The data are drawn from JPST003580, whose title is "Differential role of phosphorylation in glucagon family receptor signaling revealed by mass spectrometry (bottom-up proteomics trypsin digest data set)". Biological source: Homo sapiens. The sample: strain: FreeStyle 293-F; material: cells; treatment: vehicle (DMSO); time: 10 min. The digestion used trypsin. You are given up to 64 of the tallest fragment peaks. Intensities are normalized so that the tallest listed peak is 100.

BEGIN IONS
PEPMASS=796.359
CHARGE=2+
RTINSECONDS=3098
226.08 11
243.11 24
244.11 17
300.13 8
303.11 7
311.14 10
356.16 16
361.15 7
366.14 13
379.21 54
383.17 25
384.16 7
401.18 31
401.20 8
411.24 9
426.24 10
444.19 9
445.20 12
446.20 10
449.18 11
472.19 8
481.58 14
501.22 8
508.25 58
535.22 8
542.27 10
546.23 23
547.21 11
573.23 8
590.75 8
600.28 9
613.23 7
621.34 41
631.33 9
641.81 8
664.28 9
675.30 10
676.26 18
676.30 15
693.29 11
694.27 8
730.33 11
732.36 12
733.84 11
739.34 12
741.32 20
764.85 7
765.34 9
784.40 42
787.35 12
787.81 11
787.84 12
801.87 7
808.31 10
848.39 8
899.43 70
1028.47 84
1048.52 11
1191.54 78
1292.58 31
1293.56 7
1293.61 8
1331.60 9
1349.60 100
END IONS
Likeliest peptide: (cam)-GQGTYEDYLEGFR
Posterior probability: 0.80
Lower-ranked matches: none in contention
Peaks accounted for:
mz,ion
1349.60,y11
1028.47,y8
1191.54,y9
899.43,y7
508.25,y4
379.21,y3
784.40,y6
621.34,y5
1292.58,y10
401.18,b4
383.17,b4-H2O
243.11,b2
546.23,b5-H2O
676.26,b6-NH3
787.35,precursor-H2O(2+)
787.84,precursor-NH3(2+)
739.34,y12(2+)
226.08,b2-NH3
693.29,b6
730.33,y12-H2O(2+)
675.30,y11(2+)
808.31,b7
1331.60,y11-H2O
300.13,b3
384.16,b4-NH3